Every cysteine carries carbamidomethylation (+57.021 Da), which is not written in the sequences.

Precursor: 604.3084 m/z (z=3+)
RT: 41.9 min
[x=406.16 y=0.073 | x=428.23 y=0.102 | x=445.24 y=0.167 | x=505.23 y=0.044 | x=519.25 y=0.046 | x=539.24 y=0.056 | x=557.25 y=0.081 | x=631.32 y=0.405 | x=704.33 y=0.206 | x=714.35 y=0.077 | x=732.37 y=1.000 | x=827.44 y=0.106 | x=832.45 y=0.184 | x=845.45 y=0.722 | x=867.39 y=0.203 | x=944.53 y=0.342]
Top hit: AQVEEFYVITWNSPK, confident, 99%
Mods: none
Molecular formula: C85H123N19O25
Monoisotopic mass: 1809.8938 Da
Error: +5.3 ppm
Precursor neutral mass: 1809.903 Da
Residues whose order the peaks leave open: A1-E5, N12-K15
Fragment matches:
[x=406.16 y=0.073 = int(EEF) | x=428.23 y=0.102 = none | x=445.24 y=0.167 = y4 | x=505.23 y=0.044 = int(VEEF) | x=519.25 y=0.046 = none | x=539.24 y=0.056 = b5-H2O | x=557.25 y=0.081 = b5 | x=631.32 y=0.405 = y5 | x=704.33 y=0.206 = b6 | x=714.35 y=0.077 = y6-H2O | x=732.37 y=1.000 = y6 | x=827.44 y=0.106 = y7-H2O | x=832.45 y=0.184 = none | x=845.45 y=0.722 = y7 | x=867.39 y=0.203 = b7 | x=944.53 y=0.342 = y8]

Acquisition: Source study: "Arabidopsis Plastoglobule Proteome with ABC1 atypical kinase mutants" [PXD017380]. Biological source: Arabidopsis thaliana. Recorded for this sample: strain: Col-0; time: 2.5 weeks growth; medium: soil, 16 hour photoperiod. Cleaved with trypsin. The instrument in this experiment was Q Exactive.